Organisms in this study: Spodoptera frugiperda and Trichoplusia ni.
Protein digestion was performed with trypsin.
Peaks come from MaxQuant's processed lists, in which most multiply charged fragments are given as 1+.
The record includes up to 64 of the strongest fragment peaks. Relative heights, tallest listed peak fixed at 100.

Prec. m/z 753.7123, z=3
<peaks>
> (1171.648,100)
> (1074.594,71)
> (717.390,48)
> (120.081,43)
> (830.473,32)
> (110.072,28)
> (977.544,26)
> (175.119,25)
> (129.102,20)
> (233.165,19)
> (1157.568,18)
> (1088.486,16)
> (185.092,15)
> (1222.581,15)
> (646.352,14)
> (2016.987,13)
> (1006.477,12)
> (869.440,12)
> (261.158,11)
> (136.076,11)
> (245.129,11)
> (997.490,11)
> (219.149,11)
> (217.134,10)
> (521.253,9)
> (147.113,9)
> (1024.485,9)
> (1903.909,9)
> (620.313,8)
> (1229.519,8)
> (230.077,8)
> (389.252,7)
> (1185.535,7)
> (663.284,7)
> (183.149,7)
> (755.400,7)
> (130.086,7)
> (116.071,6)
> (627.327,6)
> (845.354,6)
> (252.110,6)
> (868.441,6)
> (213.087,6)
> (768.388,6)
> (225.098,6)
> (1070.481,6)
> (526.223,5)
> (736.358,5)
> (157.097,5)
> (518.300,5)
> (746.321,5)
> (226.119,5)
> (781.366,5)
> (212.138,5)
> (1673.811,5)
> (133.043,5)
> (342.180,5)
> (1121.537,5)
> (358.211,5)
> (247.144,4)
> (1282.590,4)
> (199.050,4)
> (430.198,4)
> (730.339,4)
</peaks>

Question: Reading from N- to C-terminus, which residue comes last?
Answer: Arginine, symbol R.

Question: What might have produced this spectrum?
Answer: FLM[Oxidation]HNADKDPPFIAQETLR [very strong]

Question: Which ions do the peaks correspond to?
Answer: immonium H (110.072); immonium F (120.081); y1 (175.119); internal-DP-CO (185.092); internal-DP (213.087); internal-PF-CO (217.134); a2 (233.165); internal-PF (245.129); internal-HN (252.110); b2 (261.158); internal-PPF (342.180); internal-PFI (358.211); y3 (389.252); y5 (646.352); y6 (717.390); b6 (730.339); b7-CH4SO (781.366); y7 (830.473); b7 (845.354); y8 (977.544); b9-CH4SO (1024.485); b9-H2O (1070.481); y9 (1074.594); b9 (1088.486); b10-CH4SO (1121.537); y10 (1171.648); b10 (1185.535); b11 (1282.590)

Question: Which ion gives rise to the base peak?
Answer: For m/z 1171.648, the assignment is y10: the last 10 residues (PPFIAQETLR), charge 1+.

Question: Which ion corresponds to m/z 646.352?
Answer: m/z 646.352 is labelled y5, which refers to the last 5 residues (QETLR), charge 1+.